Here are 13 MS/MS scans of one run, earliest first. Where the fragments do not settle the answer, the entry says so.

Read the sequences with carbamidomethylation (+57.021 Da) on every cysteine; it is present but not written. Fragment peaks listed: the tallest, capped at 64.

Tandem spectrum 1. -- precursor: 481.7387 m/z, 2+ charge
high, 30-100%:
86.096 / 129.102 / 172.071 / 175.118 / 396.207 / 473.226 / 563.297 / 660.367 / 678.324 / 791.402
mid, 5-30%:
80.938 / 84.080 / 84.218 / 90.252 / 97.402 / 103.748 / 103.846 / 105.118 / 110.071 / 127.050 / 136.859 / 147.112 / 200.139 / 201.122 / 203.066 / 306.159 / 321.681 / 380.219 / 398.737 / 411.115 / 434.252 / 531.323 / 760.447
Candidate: not identified

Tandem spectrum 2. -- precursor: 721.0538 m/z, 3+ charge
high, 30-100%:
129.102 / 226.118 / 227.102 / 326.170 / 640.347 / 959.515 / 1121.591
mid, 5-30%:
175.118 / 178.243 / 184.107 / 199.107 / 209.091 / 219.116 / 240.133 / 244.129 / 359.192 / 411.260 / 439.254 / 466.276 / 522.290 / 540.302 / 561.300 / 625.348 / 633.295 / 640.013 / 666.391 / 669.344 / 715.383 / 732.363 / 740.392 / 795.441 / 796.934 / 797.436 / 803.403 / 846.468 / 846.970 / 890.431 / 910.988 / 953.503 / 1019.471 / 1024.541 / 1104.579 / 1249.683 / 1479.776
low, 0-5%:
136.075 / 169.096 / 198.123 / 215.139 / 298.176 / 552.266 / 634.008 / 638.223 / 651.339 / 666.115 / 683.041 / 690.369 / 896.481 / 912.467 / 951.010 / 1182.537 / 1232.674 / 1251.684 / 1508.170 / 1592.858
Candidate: DKPEVITEKPAGTETVYKR [firm]
Chemical formula: C95H157N25O32; Calculated monoisotopic mass: 2160.1426 Da; Peptide ends: one end was not made by the enzyme; Residues whose order the peaks leave open: D1-K2, T7-E8, T15-V16, Y17-K18
Fragment ions:
175.12 y1
466.28 y3
666.39 y5
795.44 y6
896.48 y7
953.50 y8
1024.54 y9
1121.59 y10
561.30 y10++
1249.68 y11
625.35 y11++
1479.78 y13
740.39 y13++
1592.86 y14
796.93 y14++
846.47 y15++
910.99 y16++
959.52 y17++
640.01 y17+++
244.13 b2
912.47 b8
951.01 y17-NH3++
226.12 b2-H2O
227.10 b2-NH3
552.27 b5-NH3
715.38 precursor-NH3+++
169.10 PA internal
215.14 IT internal
326.17 PEV internal
359.19 TEK internal
439.25 PEVI internal
540.30 PEVIT internal
669.34 PEVITE internal
136.08 immonium Y
640.35 y17+++ M+1
797.44 y14++ M+1
846.97 y15++ M+1

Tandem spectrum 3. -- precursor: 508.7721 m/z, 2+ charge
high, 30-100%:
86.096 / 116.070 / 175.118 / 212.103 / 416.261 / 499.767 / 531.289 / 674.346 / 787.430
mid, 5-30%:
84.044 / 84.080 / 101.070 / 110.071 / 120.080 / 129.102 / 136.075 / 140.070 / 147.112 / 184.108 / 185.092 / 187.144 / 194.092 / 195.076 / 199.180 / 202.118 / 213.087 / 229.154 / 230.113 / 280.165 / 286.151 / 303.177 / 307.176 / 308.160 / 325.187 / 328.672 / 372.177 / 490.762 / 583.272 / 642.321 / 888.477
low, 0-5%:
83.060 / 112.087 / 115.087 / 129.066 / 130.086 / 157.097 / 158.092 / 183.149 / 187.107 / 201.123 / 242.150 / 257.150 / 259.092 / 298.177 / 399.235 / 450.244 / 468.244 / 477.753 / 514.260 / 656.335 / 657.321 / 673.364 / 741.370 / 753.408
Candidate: QTIE[Methyl]DLQR [good]
Chemical formula: C42H73N13O16; Calculated monoisotopic mass: 1015.5298 Da; Residues whose order the peaks leave open: none
Fragment ions:
175.12 y1
303.18 y2
416.26 y3
531.29 y4
674.35 y5
787.43 y6
888.48 y7
230.11 b2
158.09 y1-NH3
286.15 y2-NH3
399.24 y3-NH3
514.26 y4-NH3
656.34 y5-H2O
657.32 y5-NH3
328.67 y5-H2O++
212.10 b2-H2O
213.09 b2-NH3
325.19 b3-H2O
468.24 b4-H2O
583.27 b5-H2O
101.07 a1
202.12 a2
499.77 precursor-H2O++
229.15 IE[Methyl]-CO internal
242.15 LQ internal
257.15 IE[Methyl] internal
259.09 E[Methyl]D internal
372.18 IE[Methyl]D internal
84.04 immonium Q-NH3
86.10 immonium L/I
112.09 immonium R-NH3

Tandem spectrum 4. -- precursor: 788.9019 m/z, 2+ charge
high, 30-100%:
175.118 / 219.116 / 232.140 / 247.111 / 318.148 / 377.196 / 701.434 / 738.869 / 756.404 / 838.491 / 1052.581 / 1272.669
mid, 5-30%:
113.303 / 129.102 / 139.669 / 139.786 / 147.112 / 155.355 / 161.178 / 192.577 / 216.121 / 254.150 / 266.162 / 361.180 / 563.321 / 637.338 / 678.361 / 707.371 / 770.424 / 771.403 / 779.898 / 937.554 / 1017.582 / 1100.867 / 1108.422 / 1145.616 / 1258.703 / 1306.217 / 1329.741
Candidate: VGM[Oxidation]GYDVHKLVEGR via the M+1 peak [firm]
Chemical formula: C68H110N20O21S; Calculated monoisotopic mass: 1574.7875 Da; Species: Prevotella intermedia; Residues whose order the peaks leave open: G2-M3, G4-Y5, K9-V11
Fragment ions:
175.12 y1
232.14 y2
361.18 y3
701.43 y6
838.49 y7
937.55 y8
1052.58 y9
1272.67 y11
738.87 y13++
129.10 a2
756.40 precursor-CH4SO++
779.90 precursor-NH3++

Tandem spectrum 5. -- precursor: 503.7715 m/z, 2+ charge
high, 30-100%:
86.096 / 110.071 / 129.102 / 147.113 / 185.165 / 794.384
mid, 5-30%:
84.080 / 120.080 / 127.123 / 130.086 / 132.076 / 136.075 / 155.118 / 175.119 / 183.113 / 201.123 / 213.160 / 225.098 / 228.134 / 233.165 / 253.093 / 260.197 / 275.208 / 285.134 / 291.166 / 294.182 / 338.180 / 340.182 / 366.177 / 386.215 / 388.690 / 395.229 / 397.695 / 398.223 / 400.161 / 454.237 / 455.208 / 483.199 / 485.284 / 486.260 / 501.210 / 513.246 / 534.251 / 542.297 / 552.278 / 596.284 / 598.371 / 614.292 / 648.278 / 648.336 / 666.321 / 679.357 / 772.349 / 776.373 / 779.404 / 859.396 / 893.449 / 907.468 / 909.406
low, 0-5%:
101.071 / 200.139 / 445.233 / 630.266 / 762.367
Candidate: LNLNAE[Methyl]YR [fair]
Fragment ions:
175.12 y1
338.18 y2
552.28 y4
666.32 y5
779.40 y6
893.45 y7
228.13 b2
200.14 a2
86.10 immonium L/I
136.08 immonium Y

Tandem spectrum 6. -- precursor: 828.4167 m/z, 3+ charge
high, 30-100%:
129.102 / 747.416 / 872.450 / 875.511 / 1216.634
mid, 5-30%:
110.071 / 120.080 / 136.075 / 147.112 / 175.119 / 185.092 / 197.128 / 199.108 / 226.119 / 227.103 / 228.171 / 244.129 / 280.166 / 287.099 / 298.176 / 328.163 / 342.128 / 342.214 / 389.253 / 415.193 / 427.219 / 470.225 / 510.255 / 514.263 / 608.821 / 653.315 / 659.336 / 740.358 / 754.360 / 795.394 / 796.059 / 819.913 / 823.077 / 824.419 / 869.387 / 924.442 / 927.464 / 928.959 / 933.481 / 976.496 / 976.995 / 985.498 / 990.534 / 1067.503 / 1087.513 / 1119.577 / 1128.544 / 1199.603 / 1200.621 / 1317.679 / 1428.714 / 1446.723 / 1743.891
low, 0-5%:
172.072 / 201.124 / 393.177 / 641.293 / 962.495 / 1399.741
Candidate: VKNGDPEPSIETPEDKPNFTLR [firm]
Chemical formula: C108H171N29O38; Calculated monoisotopic mass: 2482.2340 Da; Peptide ends: one end was not made by the enzyme; Residues whose order the peaks leave open: G4-D5, P6-E7, P8-S9, P17-F19, T20-L21
Fragment ions:
175.12 y1
389.25 y3
747.42 y6
875.51 y7
990.53 y8
1119.58 y9
1216.63 y10
608.82 y10++
1317.68 y11
1446.72 y12
1743.89 y15
872.45 y15++
985.50 y17++
1128.54 y20++
795.39 y21+++
228.17 b2
342.21 b3
514.26 b5
740.36 b7
924.44 b9
1199.60 y10-NH3
1428.71 y12-H2O
976.50 y17-H2O++
172.07 NG internal
185.09 PS internal
199.11 TP internal
201.12 SI internal
227.10 PE internal
244.13 DK internal
280.17 PSI-H2O internal
287.10 NGD internal
298.18 PSI internal
342.13 DPE internal
415.19 KNGD internal
427.22 EPSI internal
470.23 PEDK internal
653.32 PEPSIE internal
120.08 immonium F
977.00 y17-H2O++ M+1

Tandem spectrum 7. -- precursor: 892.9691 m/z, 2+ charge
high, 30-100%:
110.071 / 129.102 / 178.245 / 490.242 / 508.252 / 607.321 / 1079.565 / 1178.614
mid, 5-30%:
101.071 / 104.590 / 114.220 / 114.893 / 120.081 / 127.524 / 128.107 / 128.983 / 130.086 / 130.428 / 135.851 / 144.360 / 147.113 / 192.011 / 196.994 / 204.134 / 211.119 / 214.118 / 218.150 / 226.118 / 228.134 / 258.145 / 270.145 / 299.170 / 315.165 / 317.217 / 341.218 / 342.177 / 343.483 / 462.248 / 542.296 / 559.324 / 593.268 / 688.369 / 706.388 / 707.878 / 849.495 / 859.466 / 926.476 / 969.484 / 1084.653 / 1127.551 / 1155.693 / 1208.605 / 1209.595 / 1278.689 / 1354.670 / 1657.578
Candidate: [Acetyl]-LNTHVVGYNSVQNVAK [good]
Chemical formula: C78H125N23O25; Calculated monoisotopic mass: 1783.9217 Da; Species: Prevotella intermedia; Residues whose order the peaks leave open: L1-N2, G7-Y8, N9-S10
Fragment ions:
147.11 y1
218.15 y2
317.22 y3
559.32 y5
859.47 y8
1178.61 y11
707.88 y13++
270.15 b2
508.25 b4
607.32 b5
706.39 b6
926.48 b8
1127.55 b10
1354.67 b12
129.10 y1-H2O
130.09 y1-NH3
542.30 y5-NH3
490.24 b4-H2O
1208.61 b11-H2O
1209.60 b11-NH3
128.11 a1
214.12 NV internal
228.13 VQ internal
315.17 SVQ internal
342.18 VQN internal
101.07 immonium Q
110.07 immonium H

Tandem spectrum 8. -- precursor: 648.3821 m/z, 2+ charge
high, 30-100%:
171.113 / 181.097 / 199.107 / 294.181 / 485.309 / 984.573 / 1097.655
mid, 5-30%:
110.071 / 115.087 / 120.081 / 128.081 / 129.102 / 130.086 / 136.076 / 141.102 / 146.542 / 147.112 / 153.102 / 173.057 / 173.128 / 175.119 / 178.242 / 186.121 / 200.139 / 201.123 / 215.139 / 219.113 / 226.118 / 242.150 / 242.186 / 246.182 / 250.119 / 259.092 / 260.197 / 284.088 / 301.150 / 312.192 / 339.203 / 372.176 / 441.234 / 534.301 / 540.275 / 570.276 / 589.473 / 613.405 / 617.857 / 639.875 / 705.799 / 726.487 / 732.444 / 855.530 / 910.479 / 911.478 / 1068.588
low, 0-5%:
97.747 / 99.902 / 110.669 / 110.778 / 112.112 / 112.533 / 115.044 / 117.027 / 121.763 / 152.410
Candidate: [Delta:H(2)C(2)]-ATLEELKPQLK [good]
Calculated monoisotopic mass: 1294.7497 Da; Residues whose order the peaks leave open: A1-T2, P8-Q9
Fragment ions:
147.11 y1
260.20 y2
485.31 y4
613.41 y5
726.49 y6
855.53 y7
984.57 y8
1097.66 y9
199.11 b2
312.19 b3
441.23 b4
570.28 b5
129.10 y1-H2O
130.09 y1-NH3
242.19 y2-H2O
181.10 b2-H2O
294.18 b3-H2O
171.11 a2
639.88 precursor-NH3++
215.14 TL internal
226.12 PQ internal
242.15 QL internal
259.09 EE internal
339.20 PQL internal
372.18 LEE internal

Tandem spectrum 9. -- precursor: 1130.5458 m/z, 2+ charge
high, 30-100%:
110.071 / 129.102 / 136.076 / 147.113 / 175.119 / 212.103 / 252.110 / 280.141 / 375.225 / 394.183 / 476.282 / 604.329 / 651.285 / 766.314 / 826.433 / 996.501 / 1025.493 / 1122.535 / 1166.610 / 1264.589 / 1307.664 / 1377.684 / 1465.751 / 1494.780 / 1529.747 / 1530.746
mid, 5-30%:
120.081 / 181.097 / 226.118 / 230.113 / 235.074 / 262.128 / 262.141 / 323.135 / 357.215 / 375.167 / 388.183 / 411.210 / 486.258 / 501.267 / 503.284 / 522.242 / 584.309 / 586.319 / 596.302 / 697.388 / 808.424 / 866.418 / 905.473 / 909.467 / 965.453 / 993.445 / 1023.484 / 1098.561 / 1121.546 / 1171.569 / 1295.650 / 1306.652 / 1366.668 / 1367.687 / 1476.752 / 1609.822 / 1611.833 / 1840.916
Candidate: AAHNQES[Formyl]GGLTGISTGFTQLDK [fair]; else AAHNQESGGLT[Formyl]GISTGFTQLDK [speculative]
Positional isomers that this scan does not fully resolve.
Species: Prevotella intermedia
Fragment ions, assuming the first:
147.11 y1
262.14 y2
375.23 y3
503.28 y4
604.33 y5
808.42 y7
909.47 y8
996.50 y9
1166.61 y11
1494.78 y15
1609.82 y16
280.14 b3
394.18 b4
522.24 b5
651.29 b6
766.31 b7
993.45 b10
1264.59 b13
129.10 y1-H2O
357.22 y3-H2O
486.26 y4-NH3
586.32 y5-H2O
262.13 b3-H2O
1121.55 precursor-H2O++
212.10 TQ-H2O internal
230.11 TQ internal
252.11 HN internal
110.07 immonium H
120.08 immonium F

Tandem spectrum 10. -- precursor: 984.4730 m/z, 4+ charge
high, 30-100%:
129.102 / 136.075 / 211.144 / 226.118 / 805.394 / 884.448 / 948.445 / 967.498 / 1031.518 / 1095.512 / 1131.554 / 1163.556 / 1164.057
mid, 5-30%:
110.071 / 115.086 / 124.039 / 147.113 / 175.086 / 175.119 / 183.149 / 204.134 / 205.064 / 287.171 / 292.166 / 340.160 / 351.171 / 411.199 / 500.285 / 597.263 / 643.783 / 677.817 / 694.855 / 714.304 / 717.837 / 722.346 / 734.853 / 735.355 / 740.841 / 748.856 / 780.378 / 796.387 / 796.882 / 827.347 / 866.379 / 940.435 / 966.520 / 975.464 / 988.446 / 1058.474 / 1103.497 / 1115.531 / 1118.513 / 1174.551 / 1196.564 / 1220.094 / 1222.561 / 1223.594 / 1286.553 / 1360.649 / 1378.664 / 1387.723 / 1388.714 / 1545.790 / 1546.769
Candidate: GMW[Dioxidation]GHLTDKNNPLLPQNAADTELYKFPEGTNVM[Oxidation]GK [speculative]; else GM[Dioxidation]WGHLTDKNNPLLPQNAADTELYKFPEGTNVM[Oxidation]GK [speculative]
Positional isomers that this scan does not fully resolve.
Fragment ions, assuming the first:
147.11 y1
204.13 y2
351.17 y3
722.35 y7
948.45 y9
1095.51 y10
1163.56 y21++
1220.09 y22++
714.30 b6
1058.47 b9
1286.55 b11
643.78 b11++
748.86 b13++
805.39 b14++
129.10 y1-H2O
287.17 y3-CH4SO
500.29 y5-CH4SO
884.45 y9-CH4SO
1031.52 y10-CH4SO
1131.55 y21-CH4SO++
796.39 b14-H2O++
796.88 b14-NH3++
340.16 PQN internal
411.20 PQNA internal
597.26 PQNAAD internal
110.07 immonium H
136.08 immonium Y
1164.06 y21++ M+1

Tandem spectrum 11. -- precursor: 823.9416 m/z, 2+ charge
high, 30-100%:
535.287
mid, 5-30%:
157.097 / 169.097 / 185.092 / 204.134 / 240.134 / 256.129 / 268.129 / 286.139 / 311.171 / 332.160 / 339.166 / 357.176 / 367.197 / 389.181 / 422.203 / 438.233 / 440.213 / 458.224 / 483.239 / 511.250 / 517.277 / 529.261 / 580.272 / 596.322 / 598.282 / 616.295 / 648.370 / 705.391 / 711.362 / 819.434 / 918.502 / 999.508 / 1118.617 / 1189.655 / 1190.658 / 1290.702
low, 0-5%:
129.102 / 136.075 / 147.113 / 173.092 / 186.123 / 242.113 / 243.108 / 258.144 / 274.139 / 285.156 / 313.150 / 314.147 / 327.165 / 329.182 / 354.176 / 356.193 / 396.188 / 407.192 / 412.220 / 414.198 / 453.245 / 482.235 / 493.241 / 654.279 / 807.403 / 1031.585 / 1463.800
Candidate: [Delta:H(2)C(2)]-SATATASIVNGLPAYGK [good]
Calculated monoisotopic mass: 1645.8675 Da; Residues whose order the peaks leave open: S1-A2
Fragment ions:
147.11 y1
204.13 y2
367.20 y3
438.23 y4
535.29 y5
648.37 y6
705.39 y7
819.43 y8
918.50 y9
1031.59 y10
1118.62 y11
1189.66 y12
1290.70 y13
185.09 b2
286.14 b3
357.18 b4
458.22 b5
529.26 b6
616.30 b7
999.51 b11
129.10 y1-H2O
186.12 y2-H2O
268.13 b3-H2O
339.17 b4-H2O
440.21 b5-H2O
511.25 b6-H2O
598.28 b7-H2O
711.36 b8-H2O
157.10 a2
258.14 a3
329.18 a4
169.10 PA internal
173.09 AT internal
256.13 TAT-H2O internal
274.14 TAT internal
285.16 NGL internal
332.16 PAY internal
389.18 PAYG internal
136.08 immonium Y
1190.66 y12 M+1

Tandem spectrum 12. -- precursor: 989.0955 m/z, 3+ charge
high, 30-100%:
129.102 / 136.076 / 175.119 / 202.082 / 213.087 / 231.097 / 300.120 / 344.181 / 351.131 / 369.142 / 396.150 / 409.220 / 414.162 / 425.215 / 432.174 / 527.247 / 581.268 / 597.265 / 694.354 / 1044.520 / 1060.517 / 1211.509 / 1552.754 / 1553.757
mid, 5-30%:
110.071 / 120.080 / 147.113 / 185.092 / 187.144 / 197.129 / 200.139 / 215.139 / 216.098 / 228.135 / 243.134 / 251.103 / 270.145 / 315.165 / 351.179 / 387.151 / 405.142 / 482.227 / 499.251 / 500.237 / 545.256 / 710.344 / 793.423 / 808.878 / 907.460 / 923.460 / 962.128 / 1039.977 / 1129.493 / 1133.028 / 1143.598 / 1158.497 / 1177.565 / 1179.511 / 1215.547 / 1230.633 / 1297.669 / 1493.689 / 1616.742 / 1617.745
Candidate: ETSNIYDGSQFCADM[Oxidation]AVH[Oxidation]NVIGDSFR [speculative]
Fragment ions:
175.12 y1
409.22 y3
581.27 y5
694.35 y6
793.42 y7
907.46 y8
1060.52 y9
1230.63 y11
1129.49 y20++
231.10 b2
432.17 b4
545.26 b5
213.09 b2-H2O
300.12 b3-H2O
414.16 b4-H2O
527.25 b5-H2O
315.17 SNI internal
405.14 ADM[Oxidation]A internal
110.07 immonium H
120.08 immonium F
136.08 immonium Y

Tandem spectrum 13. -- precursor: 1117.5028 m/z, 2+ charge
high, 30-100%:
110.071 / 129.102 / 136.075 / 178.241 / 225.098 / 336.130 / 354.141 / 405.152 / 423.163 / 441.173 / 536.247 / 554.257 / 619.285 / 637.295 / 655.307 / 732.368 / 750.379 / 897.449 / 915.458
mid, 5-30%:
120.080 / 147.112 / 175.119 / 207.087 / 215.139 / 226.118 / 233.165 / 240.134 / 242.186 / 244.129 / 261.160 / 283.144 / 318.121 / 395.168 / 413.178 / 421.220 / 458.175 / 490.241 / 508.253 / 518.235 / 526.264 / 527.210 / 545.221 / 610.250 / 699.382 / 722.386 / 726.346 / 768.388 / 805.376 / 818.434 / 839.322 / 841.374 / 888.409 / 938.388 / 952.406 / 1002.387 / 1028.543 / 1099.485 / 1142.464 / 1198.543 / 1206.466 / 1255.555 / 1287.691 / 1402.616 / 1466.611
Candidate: ESHSITIFIGEDDKM[Oxidation]FYGE [good]
Chemical formula: C99H144N22O35S; Calculated monoisotopic mass: 2232.9885 Da; Peptide ends: one end was not made by the enzyme; Residues whose order the peaks leave open: E1-H3, G10-E19
Fragment ions:
1206.47 y10
1466.61 y12
354.14 b3
441.17 b4
554.26 b5
655.31 b6
768.39 b7
915.46 b8
1028.54 b9
726.35 y6-CH4SO
841.37 y7-CH4SO
1002.39 y8-H2O
1142.46 y10-CH4SO
1255.56 y11-CH4SO
1402.62 y12-CH4SO
888.41 y15-H2O++
336.13 b3-H2O
423.16 b4-H2O
536.25 b5-H2O
637.30 b6-H2O
750.38 b7-H2O
897.45 b8-H2O
413.18 a4
526.26 a5
207.09 SH-H2O internal
215.14 IT internal
225.10 SH internal
233.17 IF-CO internal
244.13 DK internal
261.16 IF internal
458.18 M[Oxidation]FY internal
110.07 immonium H
120.08 immonium F
136.08 immonium Y

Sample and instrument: The analysed material came from Prevotella intermedia ATCC 25611 = DSM 20706. Conditions of this sample: strain: ATCC 25611; medium: brain-heart infusion and tryptic soy broth with hemin, vitamin K and cysteine; time: 24 h growth. Protease for the digest: trypsin. Instrument of acquisition: Orbitrap Fusion Lumos.